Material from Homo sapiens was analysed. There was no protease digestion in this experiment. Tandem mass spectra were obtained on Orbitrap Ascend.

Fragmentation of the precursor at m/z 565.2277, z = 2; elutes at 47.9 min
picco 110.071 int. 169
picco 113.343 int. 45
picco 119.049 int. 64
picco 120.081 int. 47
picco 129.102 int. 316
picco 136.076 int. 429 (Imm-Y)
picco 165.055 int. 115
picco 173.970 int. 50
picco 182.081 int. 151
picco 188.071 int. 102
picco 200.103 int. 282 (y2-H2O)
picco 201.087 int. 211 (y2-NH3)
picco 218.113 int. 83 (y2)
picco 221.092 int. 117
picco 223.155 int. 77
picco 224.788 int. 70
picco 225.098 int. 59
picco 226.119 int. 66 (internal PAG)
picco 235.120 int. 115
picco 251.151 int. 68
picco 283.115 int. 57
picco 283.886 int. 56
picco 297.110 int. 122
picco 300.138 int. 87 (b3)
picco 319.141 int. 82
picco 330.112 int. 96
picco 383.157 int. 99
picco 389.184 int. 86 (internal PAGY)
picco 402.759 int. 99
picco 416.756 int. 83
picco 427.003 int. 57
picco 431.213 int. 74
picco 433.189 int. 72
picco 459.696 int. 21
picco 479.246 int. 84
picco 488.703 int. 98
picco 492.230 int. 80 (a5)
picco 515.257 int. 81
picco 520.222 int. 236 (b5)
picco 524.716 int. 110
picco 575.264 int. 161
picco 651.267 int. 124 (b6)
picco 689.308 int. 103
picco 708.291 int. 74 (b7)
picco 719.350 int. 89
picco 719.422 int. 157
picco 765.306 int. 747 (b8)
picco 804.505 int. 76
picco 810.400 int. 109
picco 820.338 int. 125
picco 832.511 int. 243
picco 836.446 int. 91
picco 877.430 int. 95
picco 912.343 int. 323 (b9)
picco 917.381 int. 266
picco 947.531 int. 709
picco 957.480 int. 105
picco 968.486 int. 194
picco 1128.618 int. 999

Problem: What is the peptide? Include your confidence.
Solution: MPAGYMGGM(+15.99)QA - 0.98

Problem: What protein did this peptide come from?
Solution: Stromal membrane-associated protein 2 (SMAP2, Q8WU79), residues 335 to 345.